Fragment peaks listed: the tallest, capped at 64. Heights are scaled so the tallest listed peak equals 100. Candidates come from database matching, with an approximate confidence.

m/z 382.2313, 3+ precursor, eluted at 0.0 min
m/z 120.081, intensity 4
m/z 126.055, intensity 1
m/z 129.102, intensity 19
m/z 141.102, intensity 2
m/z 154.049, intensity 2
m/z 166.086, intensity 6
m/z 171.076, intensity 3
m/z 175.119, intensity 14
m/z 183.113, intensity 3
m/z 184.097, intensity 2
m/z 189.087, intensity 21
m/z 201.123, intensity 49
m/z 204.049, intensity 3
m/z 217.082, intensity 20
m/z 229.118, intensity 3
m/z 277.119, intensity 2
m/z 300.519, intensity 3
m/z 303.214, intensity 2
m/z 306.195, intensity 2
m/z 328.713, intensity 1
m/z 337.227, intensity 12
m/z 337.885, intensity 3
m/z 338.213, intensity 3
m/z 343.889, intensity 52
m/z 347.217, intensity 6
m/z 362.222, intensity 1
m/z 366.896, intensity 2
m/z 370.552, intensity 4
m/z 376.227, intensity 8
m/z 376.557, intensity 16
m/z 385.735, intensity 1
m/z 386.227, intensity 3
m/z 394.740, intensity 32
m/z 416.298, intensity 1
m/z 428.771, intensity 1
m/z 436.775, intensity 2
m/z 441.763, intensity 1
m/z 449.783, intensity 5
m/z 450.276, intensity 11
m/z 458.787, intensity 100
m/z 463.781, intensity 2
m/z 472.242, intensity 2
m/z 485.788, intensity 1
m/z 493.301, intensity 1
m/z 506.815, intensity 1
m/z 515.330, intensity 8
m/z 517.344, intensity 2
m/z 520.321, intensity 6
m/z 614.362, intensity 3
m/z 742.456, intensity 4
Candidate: DLKDRTIKR [firm, 99%]
PTMs: none | Theoretical neutral mass: 1143.6724 Da | Share of listed intensity explained: 72% | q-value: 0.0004 | From protein: Heterogeneous nuclear ribonucleoprotein U-like protein 1 (HNRNPUL1, Q9BUJ2) | Residues: 537-545 | Species: Homo sapiens | Neutral mass: 1143.672 Da | Order taken from the database: none
What each peak is: y1 at 175.119, y2 at 303.214, y3 at 416.298, y4 at 517.344, y5^2 at 337.227, y6^2 at 394.740, y7^2 at 458.787, y7^3 at 306.195, y8^2 at 515.330, y8^3 at 343.889, b2 at 229.118, b4 at 472.242, b8^2 at 485.788, y5-NH3^2 at 328.713, y6-H2O^2 at 385.735, y6-NH3^2 at 386.227, y7-H2O^2 at 449.783, y7-NH3^2 at 450.276, y8-NH3^2 at 506.815, a2 at 201.123, precursor-H2O^3 at 376.227, precursor-NH3^3 at 376.557

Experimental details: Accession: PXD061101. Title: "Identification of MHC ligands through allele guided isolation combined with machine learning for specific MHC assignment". Sample source (organism): Homo sapiens. Conditions of this sample: strain: LP-1; material: cell line MHC class I immunopeptides; extract: sequential acetonitrile elution (mix). These peptides were analyzed without prior protease digestion. Spectra were recorded on Q Exactive using HCD fragmentation.